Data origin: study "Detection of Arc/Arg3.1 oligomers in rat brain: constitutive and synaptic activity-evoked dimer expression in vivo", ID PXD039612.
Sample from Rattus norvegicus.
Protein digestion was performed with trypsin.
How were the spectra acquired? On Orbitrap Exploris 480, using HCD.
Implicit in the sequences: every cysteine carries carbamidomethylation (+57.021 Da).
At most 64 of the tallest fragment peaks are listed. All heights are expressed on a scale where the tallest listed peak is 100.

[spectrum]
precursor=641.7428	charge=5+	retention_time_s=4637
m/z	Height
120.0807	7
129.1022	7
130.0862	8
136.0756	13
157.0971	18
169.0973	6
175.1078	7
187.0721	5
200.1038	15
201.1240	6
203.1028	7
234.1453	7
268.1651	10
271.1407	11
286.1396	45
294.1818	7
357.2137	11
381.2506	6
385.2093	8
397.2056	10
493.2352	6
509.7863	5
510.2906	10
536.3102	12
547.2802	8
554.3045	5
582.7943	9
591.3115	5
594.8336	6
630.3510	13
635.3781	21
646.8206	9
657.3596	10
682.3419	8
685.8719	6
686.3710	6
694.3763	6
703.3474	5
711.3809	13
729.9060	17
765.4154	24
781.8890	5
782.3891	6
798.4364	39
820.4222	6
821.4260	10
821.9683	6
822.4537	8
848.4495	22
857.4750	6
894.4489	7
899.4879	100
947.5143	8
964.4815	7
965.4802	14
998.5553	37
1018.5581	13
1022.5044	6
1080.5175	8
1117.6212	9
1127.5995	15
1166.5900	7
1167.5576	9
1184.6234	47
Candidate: GAAAQGQTHTVAAQAQALAAQAAVAVHAVQTHR
Confidence: 99%
Modifications: none
Chemical formula: C135H222N48O43
Calculated mass: 3203.6660 Da
Mass error: +3.6 ppm
Bonds covered: 19 of 32
Source protein: Phosphatidylinositol 4-kinase type 2-alpha (Pi4k2a, Q99M64)
Location: 66-98
Ion assignments: 200.1038 -> b(3) | 271.1407 -> b(4) | 509.7863 -> y(9)^2 | 547.2802 -> b(12)^2 | 582.7943 -> b(13)^2 | 594.8336 -> y(11)^2 | 630.3510 -> y(12)^2 | 646.8206 -> b(14)^2 | 682.3419 -> b(15)^2 | 685.8719 -> y(13)-NH3^2 | 686.3710 -> y(13)-NH3^2 iso1 | 694.3763 -> y(13)^2 | 711.3809 -> y(6) | 729.9060 -> y(14)^2 | 765.4154 -> y(15)^2 | 781.8890 -> b(17)^2 | 782.3891 -> b(17)^2 iso1 | 821.9683 -> y(16)^2 | 848.4495 -> y(7) | 857.4750 -> y(17)^2 | 947.5143 -> y(8) | 964.4815 -> b(21)-H2O^2 | 1018.5581 -> y(9) | 1022.5044 -> b(11) | 1117.6212 -> y(10)